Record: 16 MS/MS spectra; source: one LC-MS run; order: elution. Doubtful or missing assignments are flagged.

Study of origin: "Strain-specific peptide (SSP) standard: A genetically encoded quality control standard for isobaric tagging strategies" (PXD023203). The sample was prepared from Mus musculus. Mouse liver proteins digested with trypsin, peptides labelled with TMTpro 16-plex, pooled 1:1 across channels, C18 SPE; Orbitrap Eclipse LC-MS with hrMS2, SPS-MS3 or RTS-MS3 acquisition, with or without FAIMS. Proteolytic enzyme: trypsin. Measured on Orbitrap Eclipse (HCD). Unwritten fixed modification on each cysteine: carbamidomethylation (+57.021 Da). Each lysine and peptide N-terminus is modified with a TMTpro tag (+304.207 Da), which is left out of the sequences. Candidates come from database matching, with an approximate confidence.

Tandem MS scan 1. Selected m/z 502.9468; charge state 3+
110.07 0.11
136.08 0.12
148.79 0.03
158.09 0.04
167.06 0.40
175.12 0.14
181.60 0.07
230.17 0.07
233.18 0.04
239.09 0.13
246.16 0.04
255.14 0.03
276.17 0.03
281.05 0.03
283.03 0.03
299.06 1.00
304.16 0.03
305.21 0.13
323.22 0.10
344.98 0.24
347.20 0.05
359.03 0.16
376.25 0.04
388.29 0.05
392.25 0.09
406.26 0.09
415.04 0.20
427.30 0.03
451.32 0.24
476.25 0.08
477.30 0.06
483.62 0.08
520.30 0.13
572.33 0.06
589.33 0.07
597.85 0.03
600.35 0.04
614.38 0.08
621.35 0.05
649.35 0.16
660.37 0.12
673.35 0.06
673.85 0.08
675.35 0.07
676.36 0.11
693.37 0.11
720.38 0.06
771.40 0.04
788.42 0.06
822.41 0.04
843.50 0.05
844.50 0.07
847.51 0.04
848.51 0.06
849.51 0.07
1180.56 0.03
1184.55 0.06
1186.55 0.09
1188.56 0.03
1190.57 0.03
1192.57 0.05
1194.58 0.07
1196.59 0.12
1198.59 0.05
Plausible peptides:
1) TATDEAYK [fairly high, 90%]
Measured neutral mass: 1505.819 Da; Residues whose order the peaks leave open: T3-D4
Peak identities: 451.32 y1 +K; 614.38 y2 +Y; 406.26 b1 +T; 477.30 b2 +A; 693.37 b4 +TD; 822.41 b5 +E; 136.08 imm. Y; 305.21 tag ion

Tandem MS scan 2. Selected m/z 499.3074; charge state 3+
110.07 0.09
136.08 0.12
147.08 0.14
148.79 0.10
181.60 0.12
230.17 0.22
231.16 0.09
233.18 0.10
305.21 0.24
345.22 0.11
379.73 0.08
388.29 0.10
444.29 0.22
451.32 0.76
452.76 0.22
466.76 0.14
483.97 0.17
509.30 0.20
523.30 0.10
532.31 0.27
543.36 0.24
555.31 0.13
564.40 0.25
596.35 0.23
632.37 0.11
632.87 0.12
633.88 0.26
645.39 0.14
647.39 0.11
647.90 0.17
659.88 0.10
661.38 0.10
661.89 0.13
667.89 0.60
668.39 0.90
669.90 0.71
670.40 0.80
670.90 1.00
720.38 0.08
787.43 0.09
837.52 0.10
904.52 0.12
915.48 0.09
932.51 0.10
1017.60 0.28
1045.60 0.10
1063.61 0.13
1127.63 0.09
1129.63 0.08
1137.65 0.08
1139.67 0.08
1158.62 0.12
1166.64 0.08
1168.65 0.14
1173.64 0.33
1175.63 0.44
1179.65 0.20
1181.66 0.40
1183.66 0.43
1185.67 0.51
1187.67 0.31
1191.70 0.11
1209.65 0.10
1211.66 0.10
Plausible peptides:
1) RVES(fo)QLK [fairly high, 90%]
Measured neutral mass: 1494.900 Da; Residues whose order the peaks leave open: V2-E3, S4-Q5
Peak identities: 451.32 y1 +K; 564.40 y2 +L; 231.16 b1 2+ +R; 345.22 b3 2+ +VE; 932.51 b5 +S(fo)Q; 466.76 b5 2+; 1045.60 b6 +L; 523.30 b6 2+; 509.30 y6-H2O 2+; 543.36 b2-NH3; 787.43 b4-NH3; 915.48 b5-NH3; 904.52 a5; 1017.60 a6; 305.21 tag ion

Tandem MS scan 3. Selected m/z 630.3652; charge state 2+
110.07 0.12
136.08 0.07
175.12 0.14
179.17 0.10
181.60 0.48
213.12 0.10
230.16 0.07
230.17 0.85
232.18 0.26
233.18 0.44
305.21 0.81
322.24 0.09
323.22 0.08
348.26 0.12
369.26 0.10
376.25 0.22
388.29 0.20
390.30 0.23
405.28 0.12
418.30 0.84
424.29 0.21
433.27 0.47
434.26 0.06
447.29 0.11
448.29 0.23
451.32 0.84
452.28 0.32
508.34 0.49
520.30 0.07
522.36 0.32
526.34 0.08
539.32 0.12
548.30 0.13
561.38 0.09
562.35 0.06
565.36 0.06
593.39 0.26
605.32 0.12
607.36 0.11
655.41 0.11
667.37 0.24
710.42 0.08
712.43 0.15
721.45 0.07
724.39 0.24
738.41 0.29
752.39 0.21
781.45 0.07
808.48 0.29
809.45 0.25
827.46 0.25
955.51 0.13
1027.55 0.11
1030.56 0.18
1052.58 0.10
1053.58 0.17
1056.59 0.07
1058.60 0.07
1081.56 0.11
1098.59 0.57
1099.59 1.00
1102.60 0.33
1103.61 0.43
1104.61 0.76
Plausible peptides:
1) AS(fo)GGFGK [low, 60%]
2) AGS(fo)GFGK [very low, 30%]
Measured neutral mass: 1258.716 Da
Peak identities, assuming the first: 451.32 y1 +K; 508.34 y2 +G; 655.41 y3 +F; 712.43 y4 +G; 376.25 b1 +A; 548.30 b3 +S(fo)G; 605.32 b4 +G; 752.39 b5 +F; 348.26 a1; 520.30 a3; 724.39 a5; 305.21 tag ion

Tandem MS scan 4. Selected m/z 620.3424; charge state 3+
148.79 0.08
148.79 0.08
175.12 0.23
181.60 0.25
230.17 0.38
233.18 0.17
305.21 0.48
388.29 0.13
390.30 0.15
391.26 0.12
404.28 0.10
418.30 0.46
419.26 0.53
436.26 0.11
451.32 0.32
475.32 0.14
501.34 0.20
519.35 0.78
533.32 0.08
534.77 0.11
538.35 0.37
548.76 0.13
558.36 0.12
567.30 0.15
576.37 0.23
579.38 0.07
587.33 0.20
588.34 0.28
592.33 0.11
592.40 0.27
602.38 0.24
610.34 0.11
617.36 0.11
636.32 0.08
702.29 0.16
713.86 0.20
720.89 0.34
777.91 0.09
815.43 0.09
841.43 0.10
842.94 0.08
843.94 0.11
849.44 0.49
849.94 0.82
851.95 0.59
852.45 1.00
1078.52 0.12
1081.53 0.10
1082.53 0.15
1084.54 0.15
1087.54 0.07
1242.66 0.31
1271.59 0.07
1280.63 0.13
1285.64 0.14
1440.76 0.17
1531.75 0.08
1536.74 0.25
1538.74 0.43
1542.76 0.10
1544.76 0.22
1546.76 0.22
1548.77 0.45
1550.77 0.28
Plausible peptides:
1) NPTPGSSELAQK with a sodium ion in place of a proton (+21.982 Da); the site is not settled [very low, 30%]
Measured neutral mass: 1858.005 Da
Peak identities: 451.32 y1 +K; 579.38 y2 +Q; 1242.66 y9; 1440.76 y11 +PT; 720.89 y11 2+; 419.26 b1 +N; 617.36 b3 +PT; 841.43 b6-NH3; 1078.52 b8-H2O; 391.26 a1; 305.21 tag ion

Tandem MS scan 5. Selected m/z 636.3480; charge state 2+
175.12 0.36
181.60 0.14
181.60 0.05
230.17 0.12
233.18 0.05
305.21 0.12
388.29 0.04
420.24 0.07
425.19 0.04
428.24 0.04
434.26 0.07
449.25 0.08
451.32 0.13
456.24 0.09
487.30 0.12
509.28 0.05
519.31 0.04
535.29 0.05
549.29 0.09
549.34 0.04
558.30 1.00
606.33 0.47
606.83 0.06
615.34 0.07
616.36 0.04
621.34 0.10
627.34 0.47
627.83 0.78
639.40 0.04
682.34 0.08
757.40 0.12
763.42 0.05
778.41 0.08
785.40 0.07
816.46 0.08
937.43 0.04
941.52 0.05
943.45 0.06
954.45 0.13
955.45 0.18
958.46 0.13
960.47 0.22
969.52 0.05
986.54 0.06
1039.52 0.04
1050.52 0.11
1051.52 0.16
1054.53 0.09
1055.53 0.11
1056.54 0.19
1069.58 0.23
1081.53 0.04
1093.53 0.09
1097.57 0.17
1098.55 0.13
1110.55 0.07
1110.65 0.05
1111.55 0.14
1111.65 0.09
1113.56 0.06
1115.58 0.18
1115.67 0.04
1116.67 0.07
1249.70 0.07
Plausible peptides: not identified
Measured neutral mass: 1270.681 Da

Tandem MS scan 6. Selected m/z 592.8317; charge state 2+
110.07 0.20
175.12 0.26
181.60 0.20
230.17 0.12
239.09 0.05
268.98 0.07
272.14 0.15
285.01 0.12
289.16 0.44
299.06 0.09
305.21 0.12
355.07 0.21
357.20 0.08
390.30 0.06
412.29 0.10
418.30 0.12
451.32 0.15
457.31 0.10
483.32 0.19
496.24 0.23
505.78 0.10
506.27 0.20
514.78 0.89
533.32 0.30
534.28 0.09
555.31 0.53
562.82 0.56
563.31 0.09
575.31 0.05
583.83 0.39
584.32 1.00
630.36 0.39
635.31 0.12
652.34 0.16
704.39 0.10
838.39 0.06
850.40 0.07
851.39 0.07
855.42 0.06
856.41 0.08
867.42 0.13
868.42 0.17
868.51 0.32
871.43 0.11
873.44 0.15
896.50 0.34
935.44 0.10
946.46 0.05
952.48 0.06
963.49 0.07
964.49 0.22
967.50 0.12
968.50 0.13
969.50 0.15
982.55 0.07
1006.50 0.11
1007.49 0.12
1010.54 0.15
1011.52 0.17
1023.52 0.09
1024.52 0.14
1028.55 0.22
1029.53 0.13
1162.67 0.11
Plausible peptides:
1) IDIVENR with a sodium ion in place of a proton (+21.982 Da) (unlocalised) [fairly high, 90%]
Measured neutral mass: 1183.649 Da
Peak identities: 175.12 y1 +R; 289.16 y2 +N; 630.36 y5 +IVE; 418.30 b1 +I; 555.31 b2 +D(na); 896.50 b5 +IVE; 1010.54 b6 +N; 272.14 y2-NH3; 390.30 a1; 868.51 a5; 982.55 a6; 583.83 precursor-H2O 2+; 584.32 precursor-NH3 2+; 305.21 tag ion

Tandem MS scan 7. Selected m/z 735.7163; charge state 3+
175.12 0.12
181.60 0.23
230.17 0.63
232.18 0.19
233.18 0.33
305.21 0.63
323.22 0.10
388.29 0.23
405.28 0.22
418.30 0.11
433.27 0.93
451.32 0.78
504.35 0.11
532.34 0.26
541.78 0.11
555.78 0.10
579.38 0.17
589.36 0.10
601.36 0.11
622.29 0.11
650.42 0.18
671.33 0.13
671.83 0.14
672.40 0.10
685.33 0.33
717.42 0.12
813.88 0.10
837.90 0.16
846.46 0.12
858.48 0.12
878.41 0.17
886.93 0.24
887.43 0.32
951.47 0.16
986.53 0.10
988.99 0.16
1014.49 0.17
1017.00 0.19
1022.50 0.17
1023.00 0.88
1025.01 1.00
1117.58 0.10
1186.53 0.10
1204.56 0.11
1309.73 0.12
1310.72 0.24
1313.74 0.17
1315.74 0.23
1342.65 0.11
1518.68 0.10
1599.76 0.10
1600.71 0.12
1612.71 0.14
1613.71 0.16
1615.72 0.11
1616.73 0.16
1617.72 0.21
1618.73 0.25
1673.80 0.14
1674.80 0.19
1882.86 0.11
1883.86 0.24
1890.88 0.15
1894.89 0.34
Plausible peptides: none found
Measured neutral mass: 2204.127 Da

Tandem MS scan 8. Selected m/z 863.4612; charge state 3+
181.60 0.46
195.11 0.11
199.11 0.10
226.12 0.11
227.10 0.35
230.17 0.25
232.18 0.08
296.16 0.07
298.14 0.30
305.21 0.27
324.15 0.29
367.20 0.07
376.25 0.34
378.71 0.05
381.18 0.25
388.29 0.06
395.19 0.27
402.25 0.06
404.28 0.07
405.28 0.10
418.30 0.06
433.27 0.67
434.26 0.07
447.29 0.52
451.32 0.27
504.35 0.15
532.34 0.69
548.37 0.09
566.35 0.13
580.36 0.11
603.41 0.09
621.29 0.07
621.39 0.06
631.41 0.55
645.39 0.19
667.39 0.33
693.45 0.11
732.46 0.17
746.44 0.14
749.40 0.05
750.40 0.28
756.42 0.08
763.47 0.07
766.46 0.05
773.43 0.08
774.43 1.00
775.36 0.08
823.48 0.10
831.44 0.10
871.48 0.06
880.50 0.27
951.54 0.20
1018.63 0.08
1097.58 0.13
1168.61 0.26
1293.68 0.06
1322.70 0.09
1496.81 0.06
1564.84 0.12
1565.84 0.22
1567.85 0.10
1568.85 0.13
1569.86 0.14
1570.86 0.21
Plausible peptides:
1) AAPTEPPEAPEATAAGGVTS(fo)K [fairly high, 90%]
Measured neutral mass: 2587.362 Da; Residues whose order the peaks leave open: P3-T4, P7-E8, P10-A14
Peak identities: 451.32 y1 +K; 566.35 y2 +S(fo); 667.39 y3 +T; 766.46 y4 +V; 823.48 y5 +G; 880.50 y6 +G; 951.54 y7 +A; 376.25 b1 +A; 447.29 b2 +A; 645.39 b4 +PT; 774.43 b5 +E; 871.48 b6 +P; 1097.58 b8 +PE; 1168.61 b9 +A; 756.42 b5-H2O; 746.44 a5; 298.14 PEA internal; 324.15 EPP internal; 395.19 PPEA internal; 621.29 PPEAPE internal; 305.21 tag ion

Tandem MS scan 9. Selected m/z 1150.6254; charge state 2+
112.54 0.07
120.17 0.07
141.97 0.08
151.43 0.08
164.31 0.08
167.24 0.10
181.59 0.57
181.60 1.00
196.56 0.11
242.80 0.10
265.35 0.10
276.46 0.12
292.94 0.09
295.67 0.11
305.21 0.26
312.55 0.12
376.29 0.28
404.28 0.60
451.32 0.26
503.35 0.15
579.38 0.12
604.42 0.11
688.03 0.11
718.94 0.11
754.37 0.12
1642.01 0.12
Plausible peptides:
1) VVGNTTSGSYSYSIQK picked at isotope +1 [fairly high, 90%]
Measured neutral mass: 2299.236 Da (M+1 peak); Residues whose order the peaks leave open: G3-I14
Peak identities: 451.32 y1 +K; 579.38 y2 +Q; 404.28 b1 +V; 503.35 b2 +V; 376.29 a1; 305.21 tag ion

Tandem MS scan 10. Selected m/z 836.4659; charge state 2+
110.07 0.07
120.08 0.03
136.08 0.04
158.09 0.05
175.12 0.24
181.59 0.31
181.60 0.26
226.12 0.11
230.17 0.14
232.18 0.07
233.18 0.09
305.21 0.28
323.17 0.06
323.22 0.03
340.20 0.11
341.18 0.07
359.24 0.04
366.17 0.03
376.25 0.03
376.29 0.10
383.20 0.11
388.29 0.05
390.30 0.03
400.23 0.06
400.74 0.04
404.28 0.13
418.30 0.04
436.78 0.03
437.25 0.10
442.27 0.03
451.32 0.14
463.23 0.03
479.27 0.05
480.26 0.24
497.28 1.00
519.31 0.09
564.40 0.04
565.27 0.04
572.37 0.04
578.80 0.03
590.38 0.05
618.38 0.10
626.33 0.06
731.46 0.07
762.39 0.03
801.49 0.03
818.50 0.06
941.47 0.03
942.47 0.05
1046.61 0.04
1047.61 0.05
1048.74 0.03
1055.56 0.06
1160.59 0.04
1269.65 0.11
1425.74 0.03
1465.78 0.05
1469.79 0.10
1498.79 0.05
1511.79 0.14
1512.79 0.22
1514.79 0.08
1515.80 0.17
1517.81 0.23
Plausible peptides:
1) VS(fo)VISVEEPPQR [fairly high, 90%]
Measured neutral mass: 1670.917 Da; Residues whose order the peaks leave open: V6-E7, P10-Q11
Peak identities: 175.12 y1 +R; 400.23 y3 +PQ; 497.28 y4 +P; 626.33 y5 +E; 941.47 y8 +SVE; 404.28 b1 +V; 519.31 b2 +S(fo); 618.38 b3 +V; 731.46 b4 +I; 818.50 b5 +S; 1046.61 b7 +VE; 158.09 y1-NH3; 383.20 y3-NH3; 479.27 y4-H2O; 480.26 y4-NH3; 376.29 a1; 590.38 a3; 323.17 PPQ internal; 305.21 tag ion; 1047.61 b7 isotope

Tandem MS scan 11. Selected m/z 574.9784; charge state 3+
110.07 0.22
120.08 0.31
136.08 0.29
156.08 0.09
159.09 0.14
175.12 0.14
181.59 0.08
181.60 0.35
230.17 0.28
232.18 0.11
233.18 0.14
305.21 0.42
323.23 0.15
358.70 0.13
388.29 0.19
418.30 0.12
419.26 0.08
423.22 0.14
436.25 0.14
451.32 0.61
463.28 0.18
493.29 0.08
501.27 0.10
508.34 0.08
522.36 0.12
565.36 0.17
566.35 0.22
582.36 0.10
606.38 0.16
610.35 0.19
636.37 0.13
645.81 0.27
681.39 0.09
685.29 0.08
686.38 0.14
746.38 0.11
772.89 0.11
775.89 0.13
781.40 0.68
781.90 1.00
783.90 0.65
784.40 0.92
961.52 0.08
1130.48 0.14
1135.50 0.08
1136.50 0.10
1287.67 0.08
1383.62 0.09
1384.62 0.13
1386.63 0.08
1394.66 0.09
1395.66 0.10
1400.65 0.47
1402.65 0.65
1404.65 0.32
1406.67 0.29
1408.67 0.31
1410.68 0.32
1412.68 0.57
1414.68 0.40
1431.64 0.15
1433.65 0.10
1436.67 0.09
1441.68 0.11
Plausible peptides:
1) MSLIEEEGGK + a sodium ion in place of a proton (+21.982 Da) (site open) [low, 40%]
Measured neutral mass: 1721.913 Da
Peak identities: 451.32 y1 +K; 508.34 y2 +G; 565.36 y3 +G; 358.70 y4 2+ +E(na); 423.22 y5 2+ +E; 1287.67 y9; 436.25 b1 +M; 636.37 b3 +SL; 305.21 tag ion

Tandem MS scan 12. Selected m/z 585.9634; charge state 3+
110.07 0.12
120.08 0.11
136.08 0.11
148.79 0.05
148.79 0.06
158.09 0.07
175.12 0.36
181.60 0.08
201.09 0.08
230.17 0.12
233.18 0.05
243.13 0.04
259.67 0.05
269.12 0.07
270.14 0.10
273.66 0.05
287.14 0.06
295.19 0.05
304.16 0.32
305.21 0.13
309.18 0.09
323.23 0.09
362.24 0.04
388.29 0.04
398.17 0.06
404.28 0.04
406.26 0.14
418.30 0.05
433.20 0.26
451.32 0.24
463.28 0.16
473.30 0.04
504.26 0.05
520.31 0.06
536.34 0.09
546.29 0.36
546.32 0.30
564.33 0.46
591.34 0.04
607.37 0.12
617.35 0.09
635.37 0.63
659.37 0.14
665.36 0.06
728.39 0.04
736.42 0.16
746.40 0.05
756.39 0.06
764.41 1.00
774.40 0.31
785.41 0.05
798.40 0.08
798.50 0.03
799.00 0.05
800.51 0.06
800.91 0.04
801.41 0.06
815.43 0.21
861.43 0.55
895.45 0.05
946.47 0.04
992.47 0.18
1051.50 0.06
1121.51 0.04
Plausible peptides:
1) TGTAEMSS(fo)ILEER [fairly high, 85%]
Measured neutral mass: 1754.868 Da; Residues whose order the peaks leave open: none
Peak identities: 175.12 y1 +R; 304.16 y2 +E; 433.20 y3 +E; 546.29 y4 +L; 659.37 y5 +I; 774.40 y6 +S(fo); 861.43 y7 +S; 992.47 y8 +M; 1121.51 y9 +E; 406.26 b1 +T; 463.28 b2 +G; 564.33 b3 +T; 635.37 b4 +A; 764.41 b5 +E; 895.45 b6 +M; 158.09 y1-NH3; 287.14 y2-NH3; 756.39 y6-H2O; 546.32 b3-H2O; 617.35 b4-H2O; 746.40 b5-H2O; 536.34 a3; 607.37 a4; 736.42 a5; 201.09 AE internal; 243.13 LE internal; 305.21 tag ion

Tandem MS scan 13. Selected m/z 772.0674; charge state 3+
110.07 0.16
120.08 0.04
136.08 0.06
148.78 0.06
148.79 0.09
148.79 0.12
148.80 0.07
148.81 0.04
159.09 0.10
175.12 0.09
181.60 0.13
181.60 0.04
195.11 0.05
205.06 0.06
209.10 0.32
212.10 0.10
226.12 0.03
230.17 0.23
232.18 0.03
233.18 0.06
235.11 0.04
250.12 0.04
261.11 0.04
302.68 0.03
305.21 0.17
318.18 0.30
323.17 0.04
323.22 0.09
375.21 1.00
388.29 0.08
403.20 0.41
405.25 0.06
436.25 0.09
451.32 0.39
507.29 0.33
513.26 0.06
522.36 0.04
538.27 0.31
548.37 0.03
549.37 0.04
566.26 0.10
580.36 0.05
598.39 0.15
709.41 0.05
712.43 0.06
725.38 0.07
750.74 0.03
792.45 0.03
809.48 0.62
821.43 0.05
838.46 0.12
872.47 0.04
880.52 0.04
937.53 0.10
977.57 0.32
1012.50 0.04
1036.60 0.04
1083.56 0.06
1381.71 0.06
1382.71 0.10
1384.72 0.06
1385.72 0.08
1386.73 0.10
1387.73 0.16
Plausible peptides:
1) QYELVVHEDMDT(fo)AK [medium, 75%]
2) MAPPQSQWPNYEEK picked at isotope +1 [very low, 15%]
Measured neutral mass: 2313.180 Da
Peak identities, assuming the first: 451.32 y1 +K; 522.36 y2 +A; 1012.50 y6; 725.38 b3 +QYE; 838.46 b4 +L; 937.53 b5 +V; 1036.60 b6 +V; 375.21 y4-NH3 2+; 110.07 imm. H; 136.08 imm. Y; 305.21 tag ion

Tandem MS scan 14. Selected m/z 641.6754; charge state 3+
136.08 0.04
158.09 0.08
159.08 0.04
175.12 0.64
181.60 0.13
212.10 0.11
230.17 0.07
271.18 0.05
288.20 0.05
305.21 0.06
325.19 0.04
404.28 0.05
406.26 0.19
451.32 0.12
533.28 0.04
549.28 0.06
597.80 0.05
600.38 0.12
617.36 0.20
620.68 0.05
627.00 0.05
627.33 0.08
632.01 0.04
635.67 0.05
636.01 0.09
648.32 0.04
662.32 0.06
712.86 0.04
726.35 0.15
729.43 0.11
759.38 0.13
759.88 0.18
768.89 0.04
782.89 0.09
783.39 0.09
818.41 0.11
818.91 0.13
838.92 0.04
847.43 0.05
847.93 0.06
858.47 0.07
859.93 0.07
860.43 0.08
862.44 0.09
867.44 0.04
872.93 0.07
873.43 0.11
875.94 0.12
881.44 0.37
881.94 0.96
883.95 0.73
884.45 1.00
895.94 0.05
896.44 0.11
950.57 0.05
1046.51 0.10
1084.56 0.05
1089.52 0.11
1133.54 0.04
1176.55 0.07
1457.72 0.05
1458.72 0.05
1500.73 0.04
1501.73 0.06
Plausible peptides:
1) TPNLSPEEEQLALR with a sodium ion in place of a proton (+21.982 Da) (unlocalised) [fairly high, 90%]
Measured neutral mass: 1922.004 Da
Peak identities: 175.12 y1 +R; 288.20 y2 +L; 600.38 y5 +QLA; 729.43 y6 +E; 858.47 y7 +E; 759.38 y13 2+; 406.26 b1 +T; 617.36 b3 +PN; 158.09 y1-NH3; 271.18 y2-NH3; 1089.52 y9-NH3; 1176.55 y10-NH3; 1500.73 y13-NH3; 635.67 precursor-H2O 3+; 636.01 precursor-NH3 3+; 325.19 PNL internal; 305.21 tag ion; 759.88 y13 2+ isotope; 1501.73 y13-NH3 isotope

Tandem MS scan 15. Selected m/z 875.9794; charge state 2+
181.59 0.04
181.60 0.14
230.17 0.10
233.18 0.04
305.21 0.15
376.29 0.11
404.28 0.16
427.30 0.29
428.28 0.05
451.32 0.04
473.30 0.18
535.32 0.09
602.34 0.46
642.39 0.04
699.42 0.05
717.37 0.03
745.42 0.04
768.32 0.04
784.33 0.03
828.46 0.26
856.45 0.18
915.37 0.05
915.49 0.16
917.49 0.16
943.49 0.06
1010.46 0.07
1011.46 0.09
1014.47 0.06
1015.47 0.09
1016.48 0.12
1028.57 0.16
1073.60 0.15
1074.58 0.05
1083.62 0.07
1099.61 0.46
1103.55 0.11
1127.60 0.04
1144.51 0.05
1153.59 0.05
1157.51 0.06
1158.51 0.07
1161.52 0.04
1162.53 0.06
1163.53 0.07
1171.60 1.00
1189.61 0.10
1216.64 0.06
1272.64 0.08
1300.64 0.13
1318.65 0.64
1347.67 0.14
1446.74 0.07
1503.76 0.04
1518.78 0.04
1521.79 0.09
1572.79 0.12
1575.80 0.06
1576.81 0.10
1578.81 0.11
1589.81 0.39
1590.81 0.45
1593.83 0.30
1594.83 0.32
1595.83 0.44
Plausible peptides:
1) VMIGESIDEK + a sodium ion in place of a proton (+21.982 Da) (site open) [fairly high, 90%]
Measured neutral mass: 1749.944 Da
Peak identities: 451.32 y1 +K; 717.37 y3 +D(na)E; 917.49 y5 +SI; 1103.55 y7 +GE; 1216.64 y8 +I; 1347.67 y9 +M; 404.28 b1 +V; 535.32 b2 +M; 1171.60 b8; 1300.64 b9 +E; 1153.59 b8-H2O; 376.29 a1; 1272.64 a9; 305.21 tag ion

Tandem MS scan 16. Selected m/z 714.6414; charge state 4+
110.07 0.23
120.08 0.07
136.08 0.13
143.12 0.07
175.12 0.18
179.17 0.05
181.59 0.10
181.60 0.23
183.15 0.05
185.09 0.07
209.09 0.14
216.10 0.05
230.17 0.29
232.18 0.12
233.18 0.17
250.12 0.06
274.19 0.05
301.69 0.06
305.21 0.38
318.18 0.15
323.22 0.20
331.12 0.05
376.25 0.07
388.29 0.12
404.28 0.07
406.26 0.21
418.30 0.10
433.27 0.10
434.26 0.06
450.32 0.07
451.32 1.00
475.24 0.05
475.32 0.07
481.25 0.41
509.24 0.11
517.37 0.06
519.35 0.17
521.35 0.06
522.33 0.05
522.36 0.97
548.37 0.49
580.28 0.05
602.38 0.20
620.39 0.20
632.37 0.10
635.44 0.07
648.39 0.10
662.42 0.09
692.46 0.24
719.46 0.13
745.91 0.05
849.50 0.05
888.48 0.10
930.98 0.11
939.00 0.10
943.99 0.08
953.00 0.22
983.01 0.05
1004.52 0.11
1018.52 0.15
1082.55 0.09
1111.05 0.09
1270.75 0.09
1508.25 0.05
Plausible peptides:
1) TITVSQDEGVRPSTT(fo)MQGLAK [medium, 65%]
2) TITVSQDEGVRPS(fo)TTMQGLAK [very low, 10%]
3) TITVSQDEGVRPST(fo)TMQGLAK [very low, 10%]
Measured neutral mass: 2854.536 Da
Peak identities, assuming the first: 451.32 y1 +K; 522.36 y2 +A; 635.44 y3 +L; 692.46 y4 +G; 406.26 b1 +T; 519.35 b2 +I; 620.39 b3 +T; 719.46 b4 +V; 745.91 b11 2+; 888.48 b14 2+ +PST; 953.00 b15 2+ +T(fo); 1018.52 b16 2+ +M; 1082.55 b17 2+ +Q; 1111.05 b18 2+ +G; 602.38 b3-H2O; 943.99 b15-H2O 2+; 185.09 PS internal; 216.10 SQ internal; 331.12 SQD internal; 305.21 tag ion